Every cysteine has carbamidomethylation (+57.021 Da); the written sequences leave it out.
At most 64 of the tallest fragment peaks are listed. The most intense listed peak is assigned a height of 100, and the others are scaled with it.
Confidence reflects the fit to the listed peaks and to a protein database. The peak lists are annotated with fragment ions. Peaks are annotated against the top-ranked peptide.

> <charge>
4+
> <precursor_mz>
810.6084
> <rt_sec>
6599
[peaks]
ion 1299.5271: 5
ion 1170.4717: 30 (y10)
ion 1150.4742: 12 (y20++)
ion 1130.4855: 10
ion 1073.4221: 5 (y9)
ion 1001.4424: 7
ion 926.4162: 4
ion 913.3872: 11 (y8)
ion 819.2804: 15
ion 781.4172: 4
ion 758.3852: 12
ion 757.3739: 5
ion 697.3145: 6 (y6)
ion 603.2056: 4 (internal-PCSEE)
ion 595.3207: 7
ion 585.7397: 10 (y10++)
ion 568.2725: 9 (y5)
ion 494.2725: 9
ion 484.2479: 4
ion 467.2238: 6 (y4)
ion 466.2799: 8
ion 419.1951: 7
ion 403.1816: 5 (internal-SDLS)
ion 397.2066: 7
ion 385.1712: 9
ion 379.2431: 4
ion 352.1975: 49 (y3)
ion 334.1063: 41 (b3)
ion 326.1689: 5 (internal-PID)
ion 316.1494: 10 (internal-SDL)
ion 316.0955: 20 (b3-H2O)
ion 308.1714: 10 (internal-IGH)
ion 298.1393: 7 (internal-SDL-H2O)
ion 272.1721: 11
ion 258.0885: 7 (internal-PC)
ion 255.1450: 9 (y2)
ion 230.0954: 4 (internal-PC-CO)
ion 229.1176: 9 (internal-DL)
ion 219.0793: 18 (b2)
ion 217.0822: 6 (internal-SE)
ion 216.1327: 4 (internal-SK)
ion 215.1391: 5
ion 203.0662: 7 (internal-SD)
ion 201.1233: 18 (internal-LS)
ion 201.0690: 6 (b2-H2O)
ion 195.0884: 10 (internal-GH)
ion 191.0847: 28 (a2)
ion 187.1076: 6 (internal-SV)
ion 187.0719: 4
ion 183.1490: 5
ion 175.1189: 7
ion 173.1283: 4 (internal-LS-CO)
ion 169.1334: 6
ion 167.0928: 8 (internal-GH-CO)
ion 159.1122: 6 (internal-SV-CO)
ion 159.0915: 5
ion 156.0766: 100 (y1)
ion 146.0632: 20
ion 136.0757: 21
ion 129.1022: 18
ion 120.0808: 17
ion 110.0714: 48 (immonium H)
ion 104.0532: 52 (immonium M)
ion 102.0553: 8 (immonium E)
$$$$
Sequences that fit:
1) MSDLSVIGHPIDSESKEDEPCSEETDPVH, probability 0.90
Modifications: only the fixed ones
Monoisotopic mass: 3238.3918 Da
Precursor mass error: +3.9 ppm
Matched intensity: 72%
Bonds covered: 12 of 28
Protein match: Versican core protein (VCAN, P13611)
Residues: 1337-1365
Measured neutral mass: 3238.404 Da

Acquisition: Sampled organism(s): Homo sapiens. Sample details: material: breast tumour tissue (FFPE) spiked with super-SILAC mix. Acquired with HCD fragmentation.